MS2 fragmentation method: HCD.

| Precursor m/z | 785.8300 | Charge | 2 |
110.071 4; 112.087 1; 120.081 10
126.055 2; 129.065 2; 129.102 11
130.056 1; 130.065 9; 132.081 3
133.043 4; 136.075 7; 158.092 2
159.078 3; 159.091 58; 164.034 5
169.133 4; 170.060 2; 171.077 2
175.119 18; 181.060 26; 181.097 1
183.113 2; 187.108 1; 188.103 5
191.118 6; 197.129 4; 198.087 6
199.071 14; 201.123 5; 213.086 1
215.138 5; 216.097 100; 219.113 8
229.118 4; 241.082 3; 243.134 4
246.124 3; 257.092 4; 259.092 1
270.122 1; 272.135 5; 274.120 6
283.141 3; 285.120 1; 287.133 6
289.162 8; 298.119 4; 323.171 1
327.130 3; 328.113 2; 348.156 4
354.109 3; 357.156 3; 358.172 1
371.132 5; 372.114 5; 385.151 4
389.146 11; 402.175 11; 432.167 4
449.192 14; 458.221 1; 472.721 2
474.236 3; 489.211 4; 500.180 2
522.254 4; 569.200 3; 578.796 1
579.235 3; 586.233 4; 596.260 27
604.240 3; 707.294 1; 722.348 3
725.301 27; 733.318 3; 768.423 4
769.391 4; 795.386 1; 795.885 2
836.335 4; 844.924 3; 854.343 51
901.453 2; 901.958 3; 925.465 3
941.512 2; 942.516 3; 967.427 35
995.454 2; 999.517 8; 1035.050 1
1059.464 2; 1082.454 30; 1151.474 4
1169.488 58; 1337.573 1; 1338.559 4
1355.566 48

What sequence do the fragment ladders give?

With a charge of 2+, the precursor at m/z 785.8300 amounts to 1569.645 Da as a neutral molecule.

y ladder (C-terminus first), start = water + proton (19.018):
y1 175.119: +156.101 = R
y2 289.162: +114.043 = N
y3 449.192: +160.030 = C(+57.02)
y4 596.260: +147.068 = F
y5 725.301: +129.041 = E
y6 854.343: +129.042 = E
y7 967.427: +113.084 = L/I
y8 1082.454: +115.027 = D
y9 1169.488: +87.034 = S
y10 1355.566: +186.078 = W
Last y -> MH+ (whole peptide): 215.09 = possibly N + T, or Q + S

b series (read from the N-terminus; start 1.007, a proton):
b2 216.097: +215.090 = possibly N + T, or Q + S
b3 402.175: +186.078 = W
b4 489.211: +87.036 = S
b5 604.240: +115.029 = D

That gives (215.090 Da)WSDLEEFC(+57.02)NR; these steps do not settle the rest. L is written for L/I.

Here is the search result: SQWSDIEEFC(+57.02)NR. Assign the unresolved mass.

215.090 = SQ (calculated 215.091)
Total: 1569.652 Da calculated, 1569.645 Da from the precursor.

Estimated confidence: 0.99
Peak assignments: 216.097 b(2), 159.091 W immonium, 1169.488 y(9), 854.343 y(6), 1355.566 y(10), 967.427 y(7), 1082.454 y(8), 596.260 y(4), 725.301 y(5), 175.119 y(1), 449.192 y(3), 199.071 b(2)-NH3, 389.146 WSD internal, 402.175 b(3), 120.081 F immonium, 289.162 y(2), 198.087 b(2)-H2O, 274.120 WS internal, 201.123 DI-CO internal, 272.135 y(2)-NH3, 371.132 WSD-H2O internal, 188.103 a(2), 215.138 IE-CO internal, 836.335 y(6)-H2O, 133.043 C(cam) immonium, 385.151 b(3)-NH3, 1151.474 y(9)-H2O, 432.167 y(3)-NH3, 243.134 IE internal, 229.118 DI internal, 489.211 b(4), 241.082 EE-H2O internal, 604.240 b(5), 246.124 WS-CO internal, 579.235 y(4)-NH3, 158.092 y(1)-NH3, 707.294 y(5)-H2O, 259.092 EE internal, 112.087 R-NH3 immonium